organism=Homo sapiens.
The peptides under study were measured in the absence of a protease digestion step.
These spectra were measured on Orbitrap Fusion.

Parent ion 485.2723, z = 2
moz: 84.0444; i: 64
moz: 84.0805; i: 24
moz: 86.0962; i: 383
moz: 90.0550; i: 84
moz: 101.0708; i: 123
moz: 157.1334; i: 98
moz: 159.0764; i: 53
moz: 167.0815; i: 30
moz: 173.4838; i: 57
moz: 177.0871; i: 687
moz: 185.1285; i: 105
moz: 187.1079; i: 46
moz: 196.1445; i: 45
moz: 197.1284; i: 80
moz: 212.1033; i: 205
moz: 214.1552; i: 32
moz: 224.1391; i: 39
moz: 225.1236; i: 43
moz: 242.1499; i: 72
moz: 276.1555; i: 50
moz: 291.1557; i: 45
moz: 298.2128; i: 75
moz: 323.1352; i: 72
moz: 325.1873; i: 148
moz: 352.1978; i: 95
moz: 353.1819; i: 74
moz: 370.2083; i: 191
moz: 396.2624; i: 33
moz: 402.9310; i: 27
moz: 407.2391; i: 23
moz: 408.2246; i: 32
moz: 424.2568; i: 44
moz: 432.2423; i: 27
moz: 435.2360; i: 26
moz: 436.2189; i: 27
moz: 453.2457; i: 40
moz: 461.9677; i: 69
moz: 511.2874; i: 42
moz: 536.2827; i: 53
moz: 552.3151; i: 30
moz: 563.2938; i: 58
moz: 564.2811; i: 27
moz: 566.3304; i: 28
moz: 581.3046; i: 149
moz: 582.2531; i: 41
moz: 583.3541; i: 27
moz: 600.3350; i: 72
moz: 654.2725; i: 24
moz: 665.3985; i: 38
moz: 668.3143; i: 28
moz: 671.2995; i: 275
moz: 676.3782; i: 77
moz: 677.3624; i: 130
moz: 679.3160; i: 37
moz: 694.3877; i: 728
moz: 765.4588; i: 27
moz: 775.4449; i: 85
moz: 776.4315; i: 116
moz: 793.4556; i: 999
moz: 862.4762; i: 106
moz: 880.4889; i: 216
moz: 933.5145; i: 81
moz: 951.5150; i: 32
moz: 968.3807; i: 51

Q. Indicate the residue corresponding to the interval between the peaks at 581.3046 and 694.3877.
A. The difference is 113.0831, which corresponds to leucine or isoleucine (L/I), residue mass 113.0841.

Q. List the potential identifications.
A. QLQPNLVSA
ID confidence: 99%

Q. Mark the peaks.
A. {"84.04": "Q-17 immonium", "86.10": "L/I immonium", "90.06": "y1", "101.07": "a1", "159.08": "y2-18", "177.09": "y2", "187.11": "int. VS", "212.10": "int. PN", "214.16": "a2", "224.14": "b2-18", "225.12": "b2-17", "242.15": "b2", "276.16": "y3", "325.19": "int. PNL", "352.20": "b3-18", "353.18": "b3-17", "370.21": "b3", "424.26": "int. PNLV", "453.25": "int. LQPN", "511.29": "int. PNLVS", "563.29": "b5-18", "564.28": "b5-17", "581.30": "b5", "600.34": "y6", "676.38": "b6-18", "677.36": "b6-17", "694.39": "b6", "765.46": "a7", "775.44": "b7-18", "776.43": "b7-17", "793.46": "b7", "862.48": "b8-18", "880.49": "b8"}